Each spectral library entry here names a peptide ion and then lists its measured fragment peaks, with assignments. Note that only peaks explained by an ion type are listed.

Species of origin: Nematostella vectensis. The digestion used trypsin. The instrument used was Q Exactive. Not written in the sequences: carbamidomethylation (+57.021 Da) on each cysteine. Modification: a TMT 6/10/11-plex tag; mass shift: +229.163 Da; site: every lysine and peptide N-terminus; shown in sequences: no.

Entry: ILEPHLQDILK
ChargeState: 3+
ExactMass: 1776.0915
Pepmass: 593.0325
102.0539:5% [immonium E],110.0702:100% [immonium H],207.1214:21% [internal-PH-CO],
223.1528:4% [internal-HL-CO],230.1673:38% [cleaved tag],235.1160:33% [internal-PH],
242.1473:4% [internal-LQ],244.0898:6% [internal-QD],251.1468:5% [internal-HL],
315.2549:9% [a1],343.2504:19% [b1],348.1977:3% [internal-PHL],
357.1721:7% [internal-LQD],376.2709:46% [y1],414.2584:4% [y5-H2O^2+],
456.3323:25% [b2],489.3537:46% [y2],530.8120:10% [b7^2+],
548.3325:7% [y7^2+],557.3792:10% [a3],585.3739:99% [b3],
591.2819:6% [internal-PHLQD],602.4359:39% [y3],682.4250:38% [b4],
717.4617:43% [y4],791.4883:79% [a5],819.4824:71% [b5],
827.5079:5% [y5-H2O],828.4913:12% [y5-NH3],845.5190:28% [y5],
932.5615:9% [b6],958.6017:18% [y6],1175.6469:27% [b8],
1192.7073:11% [y8]
Chance of being right: 99%

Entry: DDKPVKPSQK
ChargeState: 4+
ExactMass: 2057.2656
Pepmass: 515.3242
230.1693:100% [cleaved tag],344.7116:6% [y4^2+],345.1956:22% [b1],
376.2742:16% [y1],460.2223:57% [b2],554.3850:4% [internal-KPV],
591.3638:9% [y3],688.4156:61% [y4],789.4845:7% [a3],
817.4785:30% [b3],911.6401:5% [internal-KPVK],1241.7938:25% [y7],
1342.8611:13% [a6],1370.8552:27% [b6],1526.9456:4% [a8],
1554.9386:5% [b8],1599.0483:57% [y8],1655.0039:4% [a9],
1682.9941:5% [b9],1714.0763:17% [y9]
Chance of being right: 99%